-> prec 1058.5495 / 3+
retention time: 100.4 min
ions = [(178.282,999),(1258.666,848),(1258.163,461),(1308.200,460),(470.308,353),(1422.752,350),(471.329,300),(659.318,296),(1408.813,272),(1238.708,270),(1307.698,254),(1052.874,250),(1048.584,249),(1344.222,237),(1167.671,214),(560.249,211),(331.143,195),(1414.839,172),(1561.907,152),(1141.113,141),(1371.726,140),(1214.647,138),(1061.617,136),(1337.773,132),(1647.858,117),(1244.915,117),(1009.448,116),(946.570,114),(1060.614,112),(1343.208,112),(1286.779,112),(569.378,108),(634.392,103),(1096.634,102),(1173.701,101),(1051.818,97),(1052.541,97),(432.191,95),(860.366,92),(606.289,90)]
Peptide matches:
- MAQTGAVSFDAGTFEVFGALLNGAALYPVKK: firm, 99%
Modified residues: none
Share of listed intensity explained: 56%
Backbone bonds with an ion: 15 of 30
Taxon: Bacillus subtilis
Measured neutral mass: 3172.627 Da
Order not fixed by the main ion series: M1-Q3, D10-V16, G18-A19, G23-L26, P28-K31
Peak labels: 471.33 (y(4)) | 634.39 (y(5)) | 946.57 (y(9)) | 1060.61 (y(10)) | 1173.70 (y(11)) | 1286.78 (y(12)) | 1414.84 (y(14)) | 1561.91 (y(15)) | 1141.11 (y(22)^2) | 1214.65 (y(23)^2) | 1258.16 (y(24)^2) | 1307.70 (y(25)^2) | 1343.21 (y(26)^2) | 1371.73 (y(27)^2) | 331.14 (b(3)) | 432.19 (b(4)) | 560.25 (b(6)) | 659.32 (b(7)) | 1052.54 (parent-H2O^3) | 1052.87 (parent-NH3^3) | 1061.62 (y(10)+i) | 1258.67 (y(24)^2+i) | 1308.20 (y(25)^2+i)

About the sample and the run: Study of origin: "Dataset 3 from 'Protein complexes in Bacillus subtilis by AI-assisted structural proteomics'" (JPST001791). The biological material was derived from Bacillus subtilis subsp. subtilis str. 168. Experimental condition: strain: 168; material: cells, soluble proteome; treatment: in-cell crosslinking with DSSO; extract: crosslinked peptides enriched by cation exchange and size exclusion chromatography. Proteolytic enzyme: trypsin. The experiment used Orbitrap Fusion Lumos as its mass spectrometer.